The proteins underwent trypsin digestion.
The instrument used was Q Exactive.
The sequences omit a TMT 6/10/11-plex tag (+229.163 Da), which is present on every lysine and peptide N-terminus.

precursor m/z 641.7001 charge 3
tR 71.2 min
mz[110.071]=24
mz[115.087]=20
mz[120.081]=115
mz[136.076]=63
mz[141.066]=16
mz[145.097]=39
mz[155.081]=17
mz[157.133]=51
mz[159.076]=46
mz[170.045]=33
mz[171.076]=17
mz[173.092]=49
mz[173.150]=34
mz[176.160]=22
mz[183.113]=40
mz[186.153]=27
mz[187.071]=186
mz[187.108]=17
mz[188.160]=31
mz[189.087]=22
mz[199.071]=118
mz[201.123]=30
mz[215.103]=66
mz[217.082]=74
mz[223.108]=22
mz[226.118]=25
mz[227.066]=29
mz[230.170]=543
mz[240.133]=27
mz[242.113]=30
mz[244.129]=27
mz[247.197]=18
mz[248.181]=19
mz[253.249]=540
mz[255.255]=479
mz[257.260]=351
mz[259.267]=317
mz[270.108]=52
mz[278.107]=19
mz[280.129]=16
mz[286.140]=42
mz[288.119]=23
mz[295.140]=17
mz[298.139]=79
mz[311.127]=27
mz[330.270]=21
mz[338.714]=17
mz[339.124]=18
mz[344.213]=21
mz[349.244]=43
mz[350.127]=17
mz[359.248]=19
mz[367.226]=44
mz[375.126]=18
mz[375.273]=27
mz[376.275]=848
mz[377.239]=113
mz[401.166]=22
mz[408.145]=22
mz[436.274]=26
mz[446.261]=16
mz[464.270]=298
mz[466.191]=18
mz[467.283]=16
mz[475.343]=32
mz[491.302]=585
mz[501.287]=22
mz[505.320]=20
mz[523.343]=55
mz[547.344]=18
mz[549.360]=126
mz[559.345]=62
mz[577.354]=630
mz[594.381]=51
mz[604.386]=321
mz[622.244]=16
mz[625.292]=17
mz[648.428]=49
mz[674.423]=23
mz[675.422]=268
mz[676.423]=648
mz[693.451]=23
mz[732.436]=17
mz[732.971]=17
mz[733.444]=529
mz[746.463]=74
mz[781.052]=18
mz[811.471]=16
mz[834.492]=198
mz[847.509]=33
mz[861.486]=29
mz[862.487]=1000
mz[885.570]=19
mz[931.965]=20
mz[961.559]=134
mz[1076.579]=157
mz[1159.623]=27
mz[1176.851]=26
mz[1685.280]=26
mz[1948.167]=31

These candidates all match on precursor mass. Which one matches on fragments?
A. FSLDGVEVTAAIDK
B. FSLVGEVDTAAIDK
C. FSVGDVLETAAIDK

Final answer: B, FSLVGEVDTAAIDK. The b and y ions that match come to 10 for A, 14 for B and 9 for C.

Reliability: 0.99
What each peak is:
* 376.28 = y1
* 491.30 = y2
* 604.39 = y3
* 675.42 = y4
* 746.46 = y5
* 847.51 = y6
* 377.24 = b1
* 464.27 = b2
* 577.35 = b3
* 676.42 = b4
* 733.44 = b5
* 862.49 = b6
* 961.56 = b7
* 1076.58 = b8
* 359.25 = y1-17
* 446.26 = b2-18
* 559.35 = b3-18
* 1159.62 = b9-18
* 349.24 = a1
* 436.27 = a2
* 549.36 = a3
* 648.43 = a4
* 834.49 = a6
* 145.10 = internal-TA-28
* 155.08 = internal-TA-18
* 159.08 = internal-GE-28
* 173.09 = internal-TA
* 183.11 = internal-SL-18
* 187.07 = internal-GE
* 187.11 = internal-VD-28
* 189.09 = internal-DT-28
* 199.07 = internal-DT-18
* 201.12 = internal-SL
* 215.10 = internal-VD
* 217.08 = internal-DT
* 226.12 = internal-TAA-18
* 244.13 = internal-TAA
* 270.11 = internal-DTA-18
* 286.14 = internal-VGE
* 288.12 = internal-DTA
* 401.17 = internal-GEVD
* 120.08 = immonium F
* 230.17 = whole tag